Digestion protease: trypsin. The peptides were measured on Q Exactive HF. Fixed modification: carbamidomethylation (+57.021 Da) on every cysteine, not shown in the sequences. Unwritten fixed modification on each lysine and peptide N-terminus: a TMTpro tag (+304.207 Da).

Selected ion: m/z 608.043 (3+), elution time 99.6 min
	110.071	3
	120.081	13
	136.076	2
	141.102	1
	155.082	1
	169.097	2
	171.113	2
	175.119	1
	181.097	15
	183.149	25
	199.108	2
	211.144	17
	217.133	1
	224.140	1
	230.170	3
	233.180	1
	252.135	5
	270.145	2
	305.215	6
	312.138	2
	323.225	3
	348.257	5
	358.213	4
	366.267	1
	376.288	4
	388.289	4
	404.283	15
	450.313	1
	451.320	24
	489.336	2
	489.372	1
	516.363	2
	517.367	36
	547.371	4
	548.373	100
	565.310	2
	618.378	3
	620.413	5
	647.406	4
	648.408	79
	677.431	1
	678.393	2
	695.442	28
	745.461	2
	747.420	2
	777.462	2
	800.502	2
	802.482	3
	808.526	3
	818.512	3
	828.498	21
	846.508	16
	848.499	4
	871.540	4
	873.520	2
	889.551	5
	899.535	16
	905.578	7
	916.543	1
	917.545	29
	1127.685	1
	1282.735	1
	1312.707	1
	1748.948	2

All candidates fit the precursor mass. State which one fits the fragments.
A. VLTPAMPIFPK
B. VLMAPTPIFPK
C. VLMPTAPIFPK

Option C. Ion matches (b and y): 9 for A, 10 for B and 12 for C.

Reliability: very strong, 99%
Assignments:
* 451.320 = y1
* 548.373 = y2
* 695.442 = y3
* 808.526 = y4
* 905.578 = y5
* 404.283 = b1
* 517.367 = b2
* 648.408 = b3
* 745.461 = b4
* 846.508 = b5
* 917.545 = b6
* 1127.685 = b8
* 677.431 = y3-H2O
* 828.498 = b5-H2O
* 899.535 = b6-H2O
* 376.288 = a1
* 489.372 = a2
* 620.413 = a3
* 818.512 = a5
* 889.551 = a6
* 141.102 = internal-AP-CO
* 169.097 = internal-AP
* 171.113 = internal-PT-CO
* 181.097 = internal-PT-H2O
* 183.149 = internal-PI-CO
* 199.108 = internal-PT
* 211.144 = internal-PI
* 252.135 = internal-PTA-H2O
* 270.145 = internal-PTA
* 358.213 = internal-PIF
* 120.081 = imm. F
* 305.215 = intact tag